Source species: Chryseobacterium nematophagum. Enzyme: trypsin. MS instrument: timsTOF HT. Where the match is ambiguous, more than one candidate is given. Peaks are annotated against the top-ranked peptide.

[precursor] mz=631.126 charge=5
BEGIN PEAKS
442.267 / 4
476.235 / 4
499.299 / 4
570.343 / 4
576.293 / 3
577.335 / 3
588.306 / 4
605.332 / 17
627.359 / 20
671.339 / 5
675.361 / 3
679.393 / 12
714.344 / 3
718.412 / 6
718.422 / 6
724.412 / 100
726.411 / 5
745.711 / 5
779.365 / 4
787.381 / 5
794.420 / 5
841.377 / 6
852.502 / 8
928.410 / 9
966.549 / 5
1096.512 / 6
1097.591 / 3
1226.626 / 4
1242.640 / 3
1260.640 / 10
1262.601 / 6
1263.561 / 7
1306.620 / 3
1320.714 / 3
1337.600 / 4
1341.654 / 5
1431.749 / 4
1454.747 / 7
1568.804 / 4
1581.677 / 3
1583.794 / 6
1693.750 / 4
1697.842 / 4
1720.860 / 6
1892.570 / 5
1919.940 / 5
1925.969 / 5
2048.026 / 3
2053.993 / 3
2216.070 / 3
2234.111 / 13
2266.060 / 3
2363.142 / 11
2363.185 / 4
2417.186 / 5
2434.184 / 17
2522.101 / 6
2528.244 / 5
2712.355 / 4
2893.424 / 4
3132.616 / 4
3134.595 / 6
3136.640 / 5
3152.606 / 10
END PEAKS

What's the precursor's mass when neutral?
Subtract 1.00728 from the m/z and multiply the result by 5: 3150.594 Da.

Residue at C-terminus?
Arginine (R)

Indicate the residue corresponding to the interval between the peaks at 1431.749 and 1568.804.
Delta = 137.055; match: histidine (H) (residue mass 137.059).

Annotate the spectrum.
499.299 y4; 570.343 y5 +A; 627.359 y6 +G; 724.412 y7 +P; 852.502 y8 +K; 966.549 y9 +N; 1097.591 y10 +M; 1226.626 y11 +E; 1341.654 y12 +D; 671.339 y12(2+); 1454.747 y13 +L; 1583.794 y14 +E; 1720.860 y15 +H; 1919.940 y17 +AQ; 2048.026 y18 +K; 2234.111 y20 +GE; 2363.142 y21 +E; 2434.184 y22 +A; 442.267 b4; 605.332 b5 +Y; 718.412 b6 +I; 1431.749 b13; 1568.804 b14 +H; 1697.842 b15 +E; 1925.969 b17 +LD; 2216.070 y20-H2O; 2417.186 y22-NH3; 2893.424 y26-NH3; 588.306 b5-NH3; 577.335 a5

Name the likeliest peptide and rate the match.
KIEAYIAEGEKAQHELDEMNKPGAVQPR - 99%

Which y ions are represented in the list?
y4, y5, y6, y7, y8, y9, y10, y11, y12, y13, y14, y15, y17, y18, y20, y21 and y22.

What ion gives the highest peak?
Ion: y7. m/z: 724.412. Corresponds to the last 7 residues (PGAVQPR), charge 1+.

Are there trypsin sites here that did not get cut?
2, on the C-terminal side of K1 and K11.

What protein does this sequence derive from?
Uncharacterized protein (D1632_02595, A0A3M7LDS7), residues 15 to 42; number of other genes with the same peptide: 1.